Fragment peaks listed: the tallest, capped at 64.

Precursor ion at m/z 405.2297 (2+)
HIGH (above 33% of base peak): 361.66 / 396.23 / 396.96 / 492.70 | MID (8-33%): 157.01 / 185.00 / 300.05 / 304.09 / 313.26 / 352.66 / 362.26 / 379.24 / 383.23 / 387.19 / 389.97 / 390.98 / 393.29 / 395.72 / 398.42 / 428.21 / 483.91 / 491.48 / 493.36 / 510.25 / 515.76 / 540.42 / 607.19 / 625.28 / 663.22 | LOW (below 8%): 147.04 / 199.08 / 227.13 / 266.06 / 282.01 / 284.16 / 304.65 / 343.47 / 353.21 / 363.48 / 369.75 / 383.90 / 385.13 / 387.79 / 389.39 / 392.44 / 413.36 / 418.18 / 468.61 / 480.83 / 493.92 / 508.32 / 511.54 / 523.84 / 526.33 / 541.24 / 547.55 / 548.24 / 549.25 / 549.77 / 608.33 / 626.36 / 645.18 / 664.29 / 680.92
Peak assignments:
147.04 y1 +K
284.16 y2 +H
510.25 y4 +IL
625.28 y5 +D
313.26 y5++
361.66 y6++ +P
185.00 b2 +SP
300.05 b3 +D
526.33 b5 +IL
663.22 b6 +H
266.06 y2-H2O
379.24 y3-H2O
282.01 b3-H2O
645.18 b6-H2O
157.01 a2
385.13 a4
396.23 p-H2O++
396.96 p-NH3++
626.36 y5 M+1
664.29 b6 M+1
Best match: SPDILHK
Confidence: confident
PTMs: none; Elemental formula: C36H60N10O11; Monoisotopic mass: 808.4443 Da; Matched intensity: 47%; Cleavage: one end was not made by the enzyme

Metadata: Species listed for the study: Halobacterium salinarum and Homo sapiens. Experimental condition: strain: NRC-1; material: gas vesicle-depleted cell lysate; medium: complex Halobacterium medium with trace metals (CM+). Protease: trypsin. How were the spectra acquired? On LTQ Orbitrap, using CID. Fragment tolerance: 0.5 m/z.